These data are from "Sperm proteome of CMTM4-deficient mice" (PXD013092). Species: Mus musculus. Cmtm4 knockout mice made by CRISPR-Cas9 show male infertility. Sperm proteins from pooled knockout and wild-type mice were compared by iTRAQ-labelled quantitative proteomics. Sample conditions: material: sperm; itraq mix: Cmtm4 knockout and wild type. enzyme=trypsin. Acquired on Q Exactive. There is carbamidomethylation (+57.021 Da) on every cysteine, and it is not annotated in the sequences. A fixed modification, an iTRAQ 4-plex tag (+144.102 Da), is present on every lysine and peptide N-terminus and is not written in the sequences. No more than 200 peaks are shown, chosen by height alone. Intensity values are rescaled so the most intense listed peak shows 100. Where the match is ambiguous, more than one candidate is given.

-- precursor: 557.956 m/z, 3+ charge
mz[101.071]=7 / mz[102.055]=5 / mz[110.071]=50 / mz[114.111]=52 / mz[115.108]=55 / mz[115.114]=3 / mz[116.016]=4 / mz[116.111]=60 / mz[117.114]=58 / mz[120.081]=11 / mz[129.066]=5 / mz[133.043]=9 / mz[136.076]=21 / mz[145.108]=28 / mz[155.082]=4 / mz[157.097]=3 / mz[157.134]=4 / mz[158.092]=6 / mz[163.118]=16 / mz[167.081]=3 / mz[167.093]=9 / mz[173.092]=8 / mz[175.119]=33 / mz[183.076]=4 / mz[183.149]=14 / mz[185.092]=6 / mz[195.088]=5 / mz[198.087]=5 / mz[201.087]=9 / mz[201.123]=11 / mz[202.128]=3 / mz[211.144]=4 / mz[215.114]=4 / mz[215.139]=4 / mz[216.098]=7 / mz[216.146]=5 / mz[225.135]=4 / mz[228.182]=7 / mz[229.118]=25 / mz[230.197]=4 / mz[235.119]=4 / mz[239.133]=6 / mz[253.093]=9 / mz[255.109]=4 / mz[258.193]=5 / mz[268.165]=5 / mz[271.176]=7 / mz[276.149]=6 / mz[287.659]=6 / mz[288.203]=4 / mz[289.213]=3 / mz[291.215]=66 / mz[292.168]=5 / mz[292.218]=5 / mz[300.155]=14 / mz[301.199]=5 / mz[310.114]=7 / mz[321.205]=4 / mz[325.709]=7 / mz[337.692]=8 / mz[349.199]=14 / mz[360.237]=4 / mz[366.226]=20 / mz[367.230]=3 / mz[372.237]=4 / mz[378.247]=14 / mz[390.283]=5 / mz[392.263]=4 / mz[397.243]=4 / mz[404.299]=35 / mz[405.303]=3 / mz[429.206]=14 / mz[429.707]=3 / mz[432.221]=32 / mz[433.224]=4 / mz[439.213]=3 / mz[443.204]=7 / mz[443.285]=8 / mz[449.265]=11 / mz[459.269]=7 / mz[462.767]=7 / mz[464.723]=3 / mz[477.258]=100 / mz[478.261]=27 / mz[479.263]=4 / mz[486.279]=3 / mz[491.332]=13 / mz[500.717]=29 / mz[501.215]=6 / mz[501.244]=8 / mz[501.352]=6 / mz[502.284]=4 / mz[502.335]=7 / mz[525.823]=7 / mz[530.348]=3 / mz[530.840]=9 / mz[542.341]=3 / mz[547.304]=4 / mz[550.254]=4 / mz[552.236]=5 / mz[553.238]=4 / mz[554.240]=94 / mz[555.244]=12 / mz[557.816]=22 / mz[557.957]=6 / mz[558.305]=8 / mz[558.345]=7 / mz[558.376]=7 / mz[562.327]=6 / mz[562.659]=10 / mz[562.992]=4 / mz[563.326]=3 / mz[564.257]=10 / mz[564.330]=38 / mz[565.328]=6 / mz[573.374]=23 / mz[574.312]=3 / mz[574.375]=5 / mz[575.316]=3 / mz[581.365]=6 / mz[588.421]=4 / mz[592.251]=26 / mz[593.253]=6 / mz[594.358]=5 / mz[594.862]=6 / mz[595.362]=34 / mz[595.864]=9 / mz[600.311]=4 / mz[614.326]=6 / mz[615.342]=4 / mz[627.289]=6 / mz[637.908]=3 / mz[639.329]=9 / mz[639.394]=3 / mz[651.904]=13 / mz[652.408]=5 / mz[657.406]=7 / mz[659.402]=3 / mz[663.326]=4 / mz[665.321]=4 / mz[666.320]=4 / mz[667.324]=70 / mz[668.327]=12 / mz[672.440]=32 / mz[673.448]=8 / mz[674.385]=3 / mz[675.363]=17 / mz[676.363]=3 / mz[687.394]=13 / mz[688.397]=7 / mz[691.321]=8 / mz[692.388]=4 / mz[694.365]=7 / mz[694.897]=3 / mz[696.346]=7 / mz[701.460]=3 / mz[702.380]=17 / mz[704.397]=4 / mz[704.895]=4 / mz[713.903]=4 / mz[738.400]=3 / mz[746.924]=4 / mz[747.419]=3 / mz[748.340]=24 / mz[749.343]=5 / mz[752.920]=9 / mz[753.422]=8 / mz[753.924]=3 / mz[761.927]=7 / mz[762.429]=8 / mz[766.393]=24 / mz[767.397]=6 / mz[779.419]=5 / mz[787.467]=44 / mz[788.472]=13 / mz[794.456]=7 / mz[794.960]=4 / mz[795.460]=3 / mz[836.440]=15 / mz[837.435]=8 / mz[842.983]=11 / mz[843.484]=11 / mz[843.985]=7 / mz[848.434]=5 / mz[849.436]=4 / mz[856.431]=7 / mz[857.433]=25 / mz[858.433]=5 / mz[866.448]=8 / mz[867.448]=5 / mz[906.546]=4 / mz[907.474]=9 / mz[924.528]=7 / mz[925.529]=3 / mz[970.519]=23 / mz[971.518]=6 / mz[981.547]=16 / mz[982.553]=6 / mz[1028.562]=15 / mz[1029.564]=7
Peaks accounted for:
| m/z | ion |
|---|---|
| 175.119 | y1+ |
| 288.203 | y2+ |
| 502.335 | y4+ |
| 573.374 | y5+ |
| 672.440 | y6+ |
| 787.467 | y7+ |
| 924.528 | y8+ |
| 462.767 | y8++ |
| 981.547 | y9+ |
| 216.146 | b1+ |
| 432.221 | b3+ |
| 592.251 | b4+ |
| 691.321 | b5+ |
| 748.340 | b6+ |
| 443.204 | b7++ |
| 500.717 | b8++ |
| 550.254 | b9++ |
| 158.092 | y1-NH3+ |
| 271.176 | y2-NH3+ |
| 627.289 | b11-H2O++ |
| 564.257 | a4+ |
| 663.326 | a5+ |
| 557.957 | precursor+++ |
| 310.114 | internal-GHD |
| 110.071 | imm H |
| 133.043 | imm C(cam) |
| 145.108 | tag ion |
| 114.111 | reporter ion |
| 115.108 | reporter ion |
| 115.114 | reporter ion |
| 116.111 | reporter ion |
| 117.114 | reporter ion |
| 433.224 | b3+ isotope |
| 501.215 | b8++ isotope |
| 574.375 | y5+ isotope |
| 593.253 | b4+ isotope |
| 673.448 | y6+ isotope |
| 749.343 | b6+ isotope |
| 788.472 | y7+ isotope |
| 925.529 | y8+ isotope |
| 982.553 | y9+ isotope |
Hits: {"ATDCVGHDVATLLR": 0.99}
Formula: C67[13C]3H118N21[15N]O23S
Monoisotopic mass: 1670.8532 Da
Matched intensity: 32%
Bonds covered: 11 of 13
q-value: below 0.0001
Taxon: Mus musculus
Precursor neutral mass: 1670.846 Da
Stretches of unproven order: T2-D3, T11-L12